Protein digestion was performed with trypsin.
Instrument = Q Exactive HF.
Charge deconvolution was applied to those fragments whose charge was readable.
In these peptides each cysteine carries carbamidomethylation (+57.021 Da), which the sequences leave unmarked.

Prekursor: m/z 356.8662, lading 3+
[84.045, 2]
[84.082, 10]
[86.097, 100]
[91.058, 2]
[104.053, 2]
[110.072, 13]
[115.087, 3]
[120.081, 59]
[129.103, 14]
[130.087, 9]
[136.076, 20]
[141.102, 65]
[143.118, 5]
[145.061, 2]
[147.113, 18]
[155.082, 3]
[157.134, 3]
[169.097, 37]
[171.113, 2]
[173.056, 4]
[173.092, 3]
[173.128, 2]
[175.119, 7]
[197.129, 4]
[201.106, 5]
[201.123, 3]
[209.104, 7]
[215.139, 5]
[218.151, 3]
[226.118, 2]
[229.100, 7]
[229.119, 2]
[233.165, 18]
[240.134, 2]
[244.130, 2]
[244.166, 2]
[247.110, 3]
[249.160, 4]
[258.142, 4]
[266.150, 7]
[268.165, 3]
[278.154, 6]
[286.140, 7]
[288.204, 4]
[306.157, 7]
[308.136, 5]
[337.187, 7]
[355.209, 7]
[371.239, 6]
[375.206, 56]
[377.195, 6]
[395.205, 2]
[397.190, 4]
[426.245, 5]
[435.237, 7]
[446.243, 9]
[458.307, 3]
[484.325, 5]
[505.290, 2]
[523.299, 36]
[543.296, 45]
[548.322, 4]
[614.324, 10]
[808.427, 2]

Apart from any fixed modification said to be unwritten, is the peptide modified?
None to report.

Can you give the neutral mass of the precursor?
Take the m/z, subtract 1.00728, multiply what remains by 3, and you get 1067.577 Da.

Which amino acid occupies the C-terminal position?
Lysine (K).

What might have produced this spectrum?
FIDGLPAHAK [99%]

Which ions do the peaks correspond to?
{"imm. K-NH3": 84.082, "imm. L/I": 86.097, "imm. H": 110.072, "imm. F": 120.081, "y1-H2O+": 129.103, "y1-NH3+": 130.087, "y1+": 147.113, "y2-NH3+": 201.123, "y2+": 218.151, "a2+": 233.165, "internal GLP": 268.165, "internal IDG": 286.140, "internal PAH": 306.157, "y3+": 355.209, "internal PAHA": 377.195, "y4+": 426.245, "y5+": 523.299, "y8+": 808.427}

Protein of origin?
Gamma-aminobutyraldehyde dehydrogenase (prr2, A0ABY3Z2F9), residues 344 to 353.